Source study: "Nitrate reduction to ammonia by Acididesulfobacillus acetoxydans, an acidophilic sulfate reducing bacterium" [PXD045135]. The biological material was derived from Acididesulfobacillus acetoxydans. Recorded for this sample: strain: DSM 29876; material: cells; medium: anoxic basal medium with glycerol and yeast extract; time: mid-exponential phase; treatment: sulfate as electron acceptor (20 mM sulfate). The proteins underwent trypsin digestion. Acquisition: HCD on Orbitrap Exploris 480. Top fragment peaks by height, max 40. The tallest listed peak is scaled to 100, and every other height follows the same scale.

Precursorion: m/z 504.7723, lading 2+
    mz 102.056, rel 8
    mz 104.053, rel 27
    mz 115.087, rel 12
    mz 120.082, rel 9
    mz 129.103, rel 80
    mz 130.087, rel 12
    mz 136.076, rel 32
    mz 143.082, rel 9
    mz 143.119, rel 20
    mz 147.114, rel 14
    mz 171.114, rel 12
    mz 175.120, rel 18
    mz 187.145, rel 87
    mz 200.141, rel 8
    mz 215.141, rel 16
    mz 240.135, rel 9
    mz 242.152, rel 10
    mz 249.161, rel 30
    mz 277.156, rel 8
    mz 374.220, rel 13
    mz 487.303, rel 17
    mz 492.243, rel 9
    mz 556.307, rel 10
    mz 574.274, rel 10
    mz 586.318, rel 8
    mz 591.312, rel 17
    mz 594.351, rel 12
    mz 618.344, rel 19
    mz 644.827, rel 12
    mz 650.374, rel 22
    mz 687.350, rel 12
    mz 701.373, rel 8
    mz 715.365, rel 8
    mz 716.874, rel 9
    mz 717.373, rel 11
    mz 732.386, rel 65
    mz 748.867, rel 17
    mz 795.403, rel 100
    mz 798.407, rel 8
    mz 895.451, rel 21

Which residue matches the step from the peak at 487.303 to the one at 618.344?
The residue mass of methionine (M) is 131.040, which matches the gap of 131.041.

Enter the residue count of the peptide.
8 residues in total.

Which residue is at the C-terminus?
R, that is, arginine.

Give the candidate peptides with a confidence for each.
IYNMIAQR (high, 99%)

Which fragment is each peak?
104.053 -> immonium M, 136.076 -> immonium Y, 175.120 -> y1, 249.161 -> a2, 277.156 -> b2, 374.220 -> y3, 487.303 -> y4, 618.344 -> y5, 715.365 -> y6-NH3, 732.386 -> y6, 895.451 -> y7

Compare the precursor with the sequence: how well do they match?
Calc. m/z 504.7684, error +7.7 ppm.